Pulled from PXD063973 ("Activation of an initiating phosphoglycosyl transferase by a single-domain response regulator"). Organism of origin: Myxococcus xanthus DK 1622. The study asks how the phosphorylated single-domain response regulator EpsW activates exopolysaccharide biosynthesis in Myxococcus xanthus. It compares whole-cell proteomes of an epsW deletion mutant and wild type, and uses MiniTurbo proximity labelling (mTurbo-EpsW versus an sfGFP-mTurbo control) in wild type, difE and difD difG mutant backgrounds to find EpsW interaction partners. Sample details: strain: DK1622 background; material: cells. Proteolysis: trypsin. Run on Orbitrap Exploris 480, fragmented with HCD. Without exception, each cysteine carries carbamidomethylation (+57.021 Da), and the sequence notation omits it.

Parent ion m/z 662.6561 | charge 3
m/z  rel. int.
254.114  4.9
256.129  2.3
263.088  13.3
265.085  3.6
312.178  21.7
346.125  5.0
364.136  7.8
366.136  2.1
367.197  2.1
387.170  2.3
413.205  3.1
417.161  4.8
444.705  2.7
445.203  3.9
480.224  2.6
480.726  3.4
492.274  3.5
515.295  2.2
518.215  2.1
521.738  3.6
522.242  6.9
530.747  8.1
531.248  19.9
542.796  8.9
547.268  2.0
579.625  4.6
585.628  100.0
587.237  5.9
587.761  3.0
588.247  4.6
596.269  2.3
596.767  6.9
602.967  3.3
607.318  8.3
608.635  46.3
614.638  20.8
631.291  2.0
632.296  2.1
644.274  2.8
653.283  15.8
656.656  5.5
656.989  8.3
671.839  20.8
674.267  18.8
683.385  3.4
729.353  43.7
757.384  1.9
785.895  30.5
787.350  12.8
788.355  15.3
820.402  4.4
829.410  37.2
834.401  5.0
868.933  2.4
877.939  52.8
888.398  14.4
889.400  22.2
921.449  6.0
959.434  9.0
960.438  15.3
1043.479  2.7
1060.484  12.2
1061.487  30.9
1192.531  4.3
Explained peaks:
- PSLD internal, 413.205
- EETG internal, 417.161
- y10++, 492.274
- y5, 515.295
- y11++, 542.796
- y17+++, 585.628
- y12++, 607.318
- y18+++, 614.638
- prec-H2O+++, 656.656
- prec-H2O+++ 13C, 656.989
- y13++, 671.839
- y7, 683.385
- y14++, 729.353
- y15++, 785.895
- y16-H2O++, 820.402
- y16++, 829.410
- b17++, 834.401
- y17-H2O++, 868.933
- y17++, 877.939
- y18++, 921.449
Best match: GSSPSLDEETGSRPAPVSGR
How sure: 99%
Competing matches: none
PTMs: none; Chemical formula: C80H132N26O33; Monoisotopic mass: 1984.9450 Da; Explained intensity: 49%; Cleavages seen: 12 of 19; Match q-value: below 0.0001; Stretches of unproven order: G1-S2, G11-R13, P14-A15, P16-V17, S18-R20
Probable second peptide in the scan: MMTATLSCDHR, charge 2, m/z 661.79; its peaks: b2 263.088, y2 312.178, b3 364.136, y4 587.237, y5 674.267, y6 787.350, y7 888.398, y8 959.434, y9 1060.484